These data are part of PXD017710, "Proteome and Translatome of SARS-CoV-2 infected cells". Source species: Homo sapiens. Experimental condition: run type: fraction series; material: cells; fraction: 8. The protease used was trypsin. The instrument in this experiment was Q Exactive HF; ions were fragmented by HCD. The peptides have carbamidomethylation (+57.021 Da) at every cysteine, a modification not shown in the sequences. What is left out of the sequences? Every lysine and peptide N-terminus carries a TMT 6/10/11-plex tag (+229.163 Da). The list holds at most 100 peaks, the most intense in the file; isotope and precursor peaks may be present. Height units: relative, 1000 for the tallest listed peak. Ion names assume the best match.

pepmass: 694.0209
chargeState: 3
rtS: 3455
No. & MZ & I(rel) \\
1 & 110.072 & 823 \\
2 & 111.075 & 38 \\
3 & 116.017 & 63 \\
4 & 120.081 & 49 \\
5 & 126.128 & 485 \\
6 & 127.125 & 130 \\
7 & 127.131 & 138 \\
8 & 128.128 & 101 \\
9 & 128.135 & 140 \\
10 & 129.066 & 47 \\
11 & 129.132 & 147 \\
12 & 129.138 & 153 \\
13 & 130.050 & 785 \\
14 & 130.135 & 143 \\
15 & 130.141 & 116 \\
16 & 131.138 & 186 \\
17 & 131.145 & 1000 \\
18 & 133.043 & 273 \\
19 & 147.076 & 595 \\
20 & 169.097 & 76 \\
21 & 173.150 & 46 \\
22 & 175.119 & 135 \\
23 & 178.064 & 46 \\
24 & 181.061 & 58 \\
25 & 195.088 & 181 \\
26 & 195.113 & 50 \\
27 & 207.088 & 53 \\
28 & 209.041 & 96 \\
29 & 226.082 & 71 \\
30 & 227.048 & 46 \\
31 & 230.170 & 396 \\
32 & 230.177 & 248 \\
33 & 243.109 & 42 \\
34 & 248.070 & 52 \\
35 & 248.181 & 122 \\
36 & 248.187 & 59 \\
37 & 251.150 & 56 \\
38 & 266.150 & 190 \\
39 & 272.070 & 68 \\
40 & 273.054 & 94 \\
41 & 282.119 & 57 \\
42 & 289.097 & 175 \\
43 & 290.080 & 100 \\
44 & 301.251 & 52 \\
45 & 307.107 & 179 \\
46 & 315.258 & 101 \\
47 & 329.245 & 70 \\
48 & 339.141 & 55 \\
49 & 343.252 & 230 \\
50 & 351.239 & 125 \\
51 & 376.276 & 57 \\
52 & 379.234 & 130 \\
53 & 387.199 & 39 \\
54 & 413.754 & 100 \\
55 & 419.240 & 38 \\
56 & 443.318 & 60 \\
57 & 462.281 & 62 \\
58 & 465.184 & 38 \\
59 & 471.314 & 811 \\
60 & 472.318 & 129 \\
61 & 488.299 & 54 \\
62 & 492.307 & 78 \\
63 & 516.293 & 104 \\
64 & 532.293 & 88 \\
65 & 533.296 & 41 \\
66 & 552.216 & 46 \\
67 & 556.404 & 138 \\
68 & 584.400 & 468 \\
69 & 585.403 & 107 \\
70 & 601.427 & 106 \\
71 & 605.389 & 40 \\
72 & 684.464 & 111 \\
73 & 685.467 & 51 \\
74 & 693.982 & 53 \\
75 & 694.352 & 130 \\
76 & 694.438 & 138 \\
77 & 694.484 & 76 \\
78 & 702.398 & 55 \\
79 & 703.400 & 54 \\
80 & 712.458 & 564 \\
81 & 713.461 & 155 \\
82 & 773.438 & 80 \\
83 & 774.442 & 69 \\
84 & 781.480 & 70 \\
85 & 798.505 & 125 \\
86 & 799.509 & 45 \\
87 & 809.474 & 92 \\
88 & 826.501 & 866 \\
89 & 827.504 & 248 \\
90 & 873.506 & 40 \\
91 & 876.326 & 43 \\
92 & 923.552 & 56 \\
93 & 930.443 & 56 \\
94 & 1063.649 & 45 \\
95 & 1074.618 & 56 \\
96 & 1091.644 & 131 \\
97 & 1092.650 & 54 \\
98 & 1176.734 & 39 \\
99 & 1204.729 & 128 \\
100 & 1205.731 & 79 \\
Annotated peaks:
mz,ion
110.072,H immonium
111.075,H immonium M+1
126.128,tag reporter
127.125,tag reporter
127.131,tag reporter
128.128,tag reporter
128.135,tag reporter
129.066,y1-H2O
129.132,tag reporter
129.138,tag reporter
130.135,tag reporter
130.141,tag reporter
131.138,tag reporter
131.145,tag reporter
133.043,C(cam) immonium
147.076,y1
169.097,internal PA
195.088,internal HG
195.113,internal PP
230.170,tag ion
243.109,internal QN
248.070,internal SC
251.150,internal IH
266.150,internal PPA
282.119,internal HGS
289.097,y2-H2O
290.080,y2-NH3
307.107,y2
315.258,a1
339.141,internal HGSG
343.252,b1
379.234,internal PPAI
419.240,internal PAIH
443.318,a2
471.314,b2
472.318,b2 M+1
516.293,internal PPAIH
556.404,a3
584.400,b3
585.403,b3 M+1
684.464,a4
685.467,a4 M+1
712.458,b4
713.461,b4 M+1
798.505,a5
799.509,a5 M+1
809.474,b5-NH3
826.501,b5
827.504,b5 M+1
876.326,y9
923.552,b6
1063.649,a8
1074.618,b8-NH3
1091.644,b8
1092.650,b8 M+1
1176.734,a9
1204.729,b9
1205.731,b9 M+1
Possible identities:
* LQLQNPPAIHGSGSGSCQ [high, 99%]
Modifications: only the fixed ones | Bond coverage: 10 of 17 | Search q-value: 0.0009 | From protein: Kinetochore-associated protein DSN1 homolog (DSN1, Q9H410) | Location: 339-356 | Order not fixed by the main ion series: P7-A8, H10-S16